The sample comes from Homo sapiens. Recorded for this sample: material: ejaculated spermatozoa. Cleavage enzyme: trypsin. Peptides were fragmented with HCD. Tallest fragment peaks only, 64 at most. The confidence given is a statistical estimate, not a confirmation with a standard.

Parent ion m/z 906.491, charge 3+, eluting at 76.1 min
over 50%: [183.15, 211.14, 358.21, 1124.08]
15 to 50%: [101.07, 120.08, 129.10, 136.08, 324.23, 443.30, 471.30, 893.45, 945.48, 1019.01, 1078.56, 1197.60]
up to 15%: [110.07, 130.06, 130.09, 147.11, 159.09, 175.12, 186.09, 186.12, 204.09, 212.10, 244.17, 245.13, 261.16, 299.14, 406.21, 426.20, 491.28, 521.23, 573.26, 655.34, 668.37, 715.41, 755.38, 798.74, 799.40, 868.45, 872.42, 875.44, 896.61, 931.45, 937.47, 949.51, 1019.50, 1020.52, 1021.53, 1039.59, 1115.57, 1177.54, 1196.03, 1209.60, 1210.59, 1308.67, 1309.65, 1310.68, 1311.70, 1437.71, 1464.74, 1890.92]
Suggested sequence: IPIFPLFPNVDGVVMGKPFKDMQK [99%]
Formula: C129H201N29O31S2; Calculated monoisotopic mass: 2716.4485 Da; Bonds covered: 15 of 23; Order taken from the database: I1-P2, P5-L6, P8-N9, V10-D11, G12-V13, P18-K20, M22-Q23
What each peak is: b2+ 211.14; internal-PIF 358.21; a2+ 183.15; y20++ 1124.08; y1-H2O+ 129.10; immonium F 120.08; y17++ 945.48; y7+ 893.45; y18++ 1019.01; b4+ 471.30; b3+ 324.23; y9+ 1078.56; a4+ 443.30; y21++ 1197.60; immonium Q 101.07; y11+ 1308.67; internal-PNVD 426.20; y13+ 1464.74; internal-PN 212.10; y1+ 147.11; y10+ 1209.60; y3+ 406.21; y4+ 521.23; internal-IF 261.16; internal-PIFPLF 715.41; y8+ 1021.53; y21+++ 798.74; b9+ 1039.59; y20-NH3++ 1115.57; internal-PLFPNV 668.37; internal-FP 245.13; y1-NH3+ 130.09; y7-H2O+ 875.44; internal-GK 186.12